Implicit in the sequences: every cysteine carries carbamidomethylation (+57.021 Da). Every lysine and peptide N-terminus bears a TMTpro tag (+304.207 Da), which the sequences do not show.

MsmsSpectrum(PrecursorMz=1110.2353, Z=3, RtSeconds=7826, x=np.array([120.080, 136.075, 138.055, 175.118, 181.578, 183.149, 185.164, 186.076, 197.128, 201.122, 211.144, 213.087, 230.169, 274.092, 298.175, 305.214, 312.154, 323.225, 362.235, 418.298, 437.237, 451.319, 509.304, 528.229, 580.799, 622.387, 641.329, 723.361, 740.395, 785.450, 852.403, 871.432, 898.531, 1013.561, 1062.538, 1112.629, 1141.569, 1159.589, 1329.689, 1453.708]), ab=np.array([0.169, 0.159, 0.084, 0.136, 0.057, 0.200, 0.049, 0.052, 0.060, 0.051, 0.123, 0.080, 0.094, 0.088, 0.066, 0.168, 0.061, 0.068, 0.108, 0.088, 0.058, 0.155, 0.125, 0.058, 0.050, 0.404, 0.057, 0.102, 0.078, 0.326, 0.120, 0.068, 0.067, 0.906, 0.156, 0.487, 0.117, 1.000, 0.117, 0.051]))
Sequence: GFIYLDVPISDDSCIAVPPLEGFVMNR (99%)
Calculated monoisotopic mass: 3327.6844 Da
Error: -0.1 ppm
Intensity explained: 84%
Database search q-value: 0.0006
Source protein: Protein FAM91A1 (Fam91a1, Q3UVG3)
Position in protein: 219-245
Residues whose order the peaks leave open: P8-I15, A16-V17, P19-L20, G22-N26
Fragment assignments: {"y1": 175.12, "y6": 723.36, "y7": 852.40, "y9": 1062.54, "y10": 1159.59, "y12": 1329.69, "b1": 362.24, "b2": 509.30, "b3": 622.39, "b4": 785.45, "b5": 898.53, "b6": 1013.56, "b7": 1112.63, "y10-18": 1141.57, "PI-28 internal": 183.15, "VP internal": 197.13, "IS internal": 201.12, "PI internal": 211.14, "PIS internal": 298.18, "DVP internal": 312.15, "PPLE internal": 437.24, "PISDD internal": 528.23, "PPLEGF internal": 641.33, "imm(F)": 120.08, "imm(Y)": 136.08, "whole tag": 305.21}

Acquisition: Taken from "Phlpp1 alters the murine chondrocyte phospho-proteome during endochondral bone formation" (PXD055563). The biological source of the sample is Mus musculus. Sample details: material: chondrocytes; extract: total protein (unenriched); fraction: 09. Digest: trypsin. Acquisition instrument: Orbitrap Fusion Lumos.